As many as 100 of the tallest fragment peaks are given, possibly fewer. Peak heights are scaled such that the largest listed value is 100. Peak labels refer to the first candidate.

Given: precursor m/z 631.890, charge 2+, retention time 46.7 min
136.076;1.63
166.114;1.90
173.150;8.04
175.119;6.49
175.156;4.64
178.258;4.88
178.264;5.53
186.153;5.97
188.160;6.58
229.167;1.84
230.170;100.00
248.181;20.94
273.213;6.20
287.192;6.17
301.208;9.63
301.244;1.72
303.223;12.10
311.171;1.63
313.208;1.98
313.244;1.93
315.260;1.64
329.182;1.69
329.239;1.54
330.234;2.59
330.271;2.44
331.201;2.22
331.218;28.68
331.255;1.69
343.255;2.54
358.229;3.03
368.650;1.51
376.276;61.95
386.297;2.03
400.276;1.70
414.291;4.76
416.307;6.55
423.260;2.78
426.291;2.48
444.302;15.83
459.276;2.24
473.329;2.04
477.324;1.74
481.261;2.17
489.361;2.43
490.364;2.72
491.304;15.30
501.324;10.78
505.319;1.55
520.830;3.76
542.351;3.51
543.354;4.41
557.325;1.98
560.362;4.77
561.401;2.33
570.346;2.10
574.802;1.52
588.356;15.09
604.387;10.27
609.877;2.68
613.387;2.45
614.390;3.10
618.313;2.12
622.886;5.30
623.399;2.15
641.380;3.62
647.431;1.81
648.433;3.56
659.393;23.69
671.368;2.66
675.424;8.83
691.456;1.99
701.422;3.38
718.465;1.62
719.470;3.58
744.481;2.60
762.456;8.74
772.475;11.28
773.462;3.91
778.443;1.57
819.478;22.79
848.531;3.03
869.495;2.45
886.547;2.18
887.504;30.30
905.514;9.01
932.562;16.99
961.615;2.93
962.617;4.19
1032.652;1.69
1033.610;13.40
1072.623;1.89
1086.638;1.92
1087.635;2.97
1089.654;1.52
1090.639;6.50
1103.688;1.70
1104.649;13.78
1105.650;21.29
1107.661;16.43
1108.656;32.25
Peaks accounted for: y1+ +K[TMT6plex] 376.28, y2+ +D 491.30, y3+ +I 604.39, y4+ +A 675.42, y5+ +S 762.46, y6+ +G 819.48, y7+ +L 932.56, b1+ +[TMT6plex]-T 331.22, b2+ +L 444.30, b3+ +G 501.32, b4+ +S 588.36, b5+ +A 659.39, b6+ +I 772.48, b7+ +D 887.50, b2-H2O+ 426.29, b4-H2O+ 570.35, b5-H2O+ 641.38, b7-H2O+ 869.50, a1+ 303.22, a2+ 416.31, a3+ 473.33, a4+ 560.36, a6+ 744.48, prec-H2O++ 622.89, int LGSA 329.18, cleaved tag 230.17
Possible peptides:
#1 [TMT6plex]-TLGSAIDK[TMT6plex]	very strong
Modifications: a TMT 6/10/11-plex tag on the N-terminus and a TMT 6/10/11-plex tag on K8
Molecular formula: C50[13C]8H101N11[15N]2O17
Explained intensity: 56%
Bonds covered: 7 of 7
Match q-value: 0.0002
Probably mixed in: [TMT6plex]-ALQASALK[TMT6plex], charge 2, m/z 630.41; its peaks: b2+ 414.29, y2+ 489.36, b3+ 542.35, b4+ 613.39, y4+ 647.43, y5+ 718.47

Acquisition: Taxon: Cricetulus griseus. Sample details: tmt channels: CHO-K1-IgG cells, CHL-YN-IgG cells, lung tissue (triplicates); fraction: 12. Protein digestion was performed with trypsin. MS2 spectra: HCD, acquired on Orbitrap Fusion Lumos.